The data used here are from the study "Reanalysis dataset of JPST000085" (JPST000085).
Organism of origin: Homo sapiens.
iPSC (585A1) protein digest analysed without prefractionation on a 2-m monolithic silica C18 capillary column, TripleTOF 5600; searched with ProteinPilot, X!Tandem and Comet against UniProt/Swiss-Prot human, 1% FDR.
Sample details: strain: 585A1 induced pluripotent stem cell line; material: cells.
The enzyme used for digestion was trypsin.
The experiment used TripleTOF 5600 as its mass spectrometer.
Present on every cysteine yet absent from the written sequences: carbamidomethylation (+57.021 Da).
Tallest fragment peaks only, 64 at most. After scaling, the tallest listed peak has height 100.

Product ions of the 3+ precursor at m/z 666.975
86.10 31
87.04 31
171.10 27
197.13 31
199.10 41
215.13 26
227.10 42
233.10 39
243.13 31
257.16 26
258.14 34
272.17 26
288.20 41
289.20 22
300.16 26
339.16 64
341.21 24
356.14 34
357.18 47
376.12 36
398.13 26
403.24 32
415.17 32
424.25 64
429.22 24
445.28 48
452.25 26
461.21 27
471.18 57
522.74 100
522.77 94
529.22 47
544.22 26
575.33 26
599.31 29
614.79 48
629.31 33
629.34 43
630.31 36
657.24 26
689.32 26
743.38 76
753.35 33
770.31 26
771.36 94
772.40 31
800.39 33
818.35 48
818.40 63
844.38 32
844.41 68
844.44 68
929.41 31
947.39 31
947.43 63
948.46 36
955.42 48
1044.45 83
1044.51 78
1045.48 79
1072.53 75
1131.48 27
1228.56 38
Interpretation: ELGGLEGDPSPEEDEGIQK
Match confidence: high
Mods: none | Molecular formula: C83H131N21O36 | Matched intensity: 33% | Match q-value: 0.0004 | Taxon: Homo sapiens | Precursor neutral mass: 1997.903 Da | Order not shown by the fragments: E1-L2, L5-E6, G7-D8, P9-S10, E13-E15, G16-K19
Identified fragments: 86.10 immonium L/I, 243.13 b2, 257.16 y2-H2O, 258.14 y2-NH3, 339.16 b4-H2O, 356.14 internal PEE, 357.18 b4, 445.28 y4, 452.25 b5-H2O, 522.74 y9²⁺, 599.31 b6, 614.79 y11²⁺, 657.24 internal PEEDEG, 753.35 b8-H2O, 771.36 b8, 800.39 y7-H2O, 818.40 y7, 929.41 y8-H2O, 947.43 y8, 1228.56 y11